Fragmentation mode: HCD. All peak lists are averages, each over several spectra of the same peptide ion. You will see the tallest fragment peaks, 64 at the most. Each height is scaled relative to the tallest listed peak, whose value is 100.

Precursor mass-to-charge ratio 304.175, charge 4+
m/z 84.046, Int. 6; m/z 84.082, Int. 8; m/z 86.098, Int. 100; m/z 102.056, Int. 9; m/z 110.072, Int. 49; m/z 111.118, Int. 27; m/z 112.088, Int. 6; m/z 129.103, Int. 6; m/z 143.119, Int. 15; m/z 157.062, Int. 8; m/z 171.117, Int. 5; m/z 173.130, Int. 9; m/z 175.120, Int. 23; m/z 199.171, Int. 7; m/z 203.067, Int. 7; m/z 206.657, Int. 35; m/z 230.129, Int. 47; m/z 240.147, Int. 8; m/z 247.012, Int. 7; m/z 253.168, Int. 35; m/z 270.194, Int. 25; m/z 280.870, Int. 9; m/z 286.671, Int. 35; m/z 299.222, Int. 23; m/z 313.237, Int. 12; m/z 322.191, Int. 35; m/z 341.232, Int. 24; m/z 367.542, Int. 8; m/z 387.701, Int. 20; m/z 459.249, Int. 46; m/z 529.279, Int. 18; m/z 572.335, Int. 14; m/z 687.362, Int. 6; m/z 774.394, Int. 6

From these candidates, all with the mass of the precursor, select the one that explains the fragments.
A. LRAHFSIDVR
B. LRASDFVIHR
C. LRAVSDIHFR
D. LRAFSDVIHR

C, namely LRAVSDIHFR.

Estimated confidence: almost certain, 99%
Fragment annotation: 86.098 (immonium L/I), 110.072 (immonium H), 112.088 (immonium R-NH3), 143.119 (internal AV-CO), 171.117 (internal AV), 175.120 (y1), 203.067 (internal SD), 230.129 (y3 2+), 253.168 (b2-NH3), 270.194 (b2), 286.671 (y4 2+), 313.237 (a3), 322.191 (y2), 341.232 (b3), 367.542 (y9 3+), 387.701 (y6 2+), 459.249 (y3), 572.335 (y4), 687.362 (y5), 774.394 (y6)